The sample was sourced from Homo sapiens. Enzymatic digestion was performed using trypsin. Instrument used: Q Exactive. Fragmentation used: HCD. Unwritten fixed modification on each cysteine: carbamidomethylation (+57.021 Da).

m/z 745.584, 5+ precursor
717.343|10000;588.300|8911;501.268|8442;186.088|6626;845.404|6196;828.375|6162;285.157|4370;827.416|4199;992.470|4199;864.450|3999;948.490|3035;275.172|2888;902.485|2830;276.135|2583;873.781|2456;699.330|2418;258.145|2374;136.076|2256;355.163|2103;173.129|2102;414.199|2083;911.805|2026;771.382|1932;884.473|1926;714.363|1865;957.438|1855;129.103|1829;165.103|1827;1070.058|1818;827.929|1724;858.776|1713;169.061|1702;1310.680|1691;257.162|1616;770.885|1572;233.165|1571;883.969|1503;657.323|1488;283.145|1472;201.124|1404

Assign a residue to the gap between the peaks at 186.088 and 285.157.
The observed gap, 99.069, agrees with the residue mass of valine (V), 99.068.

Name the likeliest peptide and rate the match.
GQVLFDKVCEHLNLLEKDYFGLLFQESPEQK, 99%

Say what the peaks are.
m/z 717.343: y6
m/z 588.300: y5
m/z 501.268: y4
m/z 186.088: b2
m/z 845.404: y7
m/z 828.375: y7-NH3
m/z 285.157: b3
m/z 992.470: y8
m/z 948.490: b16++
m/z 275.172: y2
m/z 276.135: FQ internal
m/z 873.781: b22+++
m/z 699.330: y6-H2O
m/z 258.145: y2-NH3
m/z 136.076: imm Y
m/z 355.163: PEQ internal
m/z 414.199: y7-H2O++
m/z 771.382: b13++ iso1
m/z 884.473: b15++ iso1
m/z 129.103: y1-H2O
m/z 1070.058: b18++
m/z 169.061: b2-NH3
m/z 257.162: a3
m/z 770.885: b13++
m/z 883.969: b15++
m/z 657.323: b11++

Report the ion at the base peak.
Ion: y6. m/z: 717.343. Corresponds to the last 6 residues (ESPEQK), charge 1+.

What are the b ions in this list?
b2, b3, b11, b13, b15, b16, b18 and b22.

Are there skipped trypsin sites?
After K7 and K17; 2 in total.

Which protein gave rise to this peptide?
Band 4.1-like protein 2 (EPB41L2, O43491), residues 240 to 270.